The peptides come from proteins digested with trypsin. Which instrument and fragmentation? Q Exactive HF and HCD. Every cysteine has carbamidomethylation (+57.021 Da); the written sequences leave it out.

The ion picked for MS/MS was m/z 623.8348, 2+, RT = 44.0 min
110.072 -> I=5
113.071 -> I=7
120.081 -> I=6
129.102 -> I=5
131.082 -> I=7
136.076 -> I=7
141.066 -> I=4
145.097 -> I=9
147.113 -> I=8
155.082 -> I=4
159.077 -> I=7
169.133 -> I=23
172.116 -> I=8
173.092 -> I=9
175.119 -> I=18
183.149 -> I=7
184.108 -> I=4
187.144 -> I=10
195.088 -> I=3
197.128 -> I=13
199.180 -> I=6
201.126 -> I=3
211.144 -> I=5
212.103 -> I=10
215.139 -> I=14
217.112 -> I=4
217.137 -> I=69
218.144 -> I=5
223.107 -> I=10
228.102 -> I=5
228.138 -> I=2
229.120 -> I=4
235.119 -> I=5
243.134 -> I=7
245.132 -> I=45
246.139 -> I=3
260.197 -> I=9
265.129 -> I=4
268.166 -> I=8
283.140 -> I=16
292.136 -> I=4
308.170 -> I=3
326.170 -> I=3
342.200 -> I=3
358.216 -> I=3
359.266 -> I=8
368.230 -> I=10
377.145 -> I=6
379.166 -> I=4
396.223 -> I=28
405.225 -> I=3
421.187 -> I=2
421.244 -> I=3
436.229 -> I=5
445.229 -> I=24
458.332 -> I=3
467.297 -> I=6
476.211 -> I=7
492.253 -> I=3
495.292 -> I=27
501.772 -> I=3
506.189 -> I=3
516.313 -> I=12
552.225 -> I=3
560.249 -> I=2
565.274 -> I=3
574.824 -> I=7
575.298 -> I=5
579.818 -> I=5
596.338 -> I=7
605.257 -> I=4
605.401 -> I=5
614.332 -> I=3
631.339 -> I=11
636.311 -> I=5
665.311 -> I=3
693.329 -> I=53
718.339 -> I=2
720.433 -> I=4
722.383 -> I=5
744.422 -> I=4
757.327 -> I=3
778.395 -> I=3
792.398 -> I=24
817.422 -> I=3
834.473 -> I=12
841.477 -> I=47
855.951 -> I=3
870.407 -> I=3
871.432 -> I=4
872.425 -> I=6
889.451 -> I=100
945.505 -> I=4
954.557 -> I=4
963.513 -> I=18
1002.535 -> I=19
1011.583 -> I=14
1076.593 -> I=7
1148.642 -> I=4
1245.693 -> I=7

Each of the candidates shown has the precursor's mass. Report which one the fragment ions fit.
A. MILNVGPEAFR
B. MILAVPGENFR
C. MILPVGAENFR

(C)

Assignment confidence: high, 99%
Explained peaks: 120.081 -> Imm-F | 175.119 -> y1 | 217.137 -> a2 | 245.132 -> b2 | 358.216 -> b3 | 436.229 -> y3 | 445.229 -> y8^2 | 501.772 -> y9^2 | 565.274 -> y4 | 636.311 -> y5 | 693.329 -> y6 | 792.398 -> y7 | 872.425 -> y8-17 | 889.451 -> y8 | 1002.535 -> y9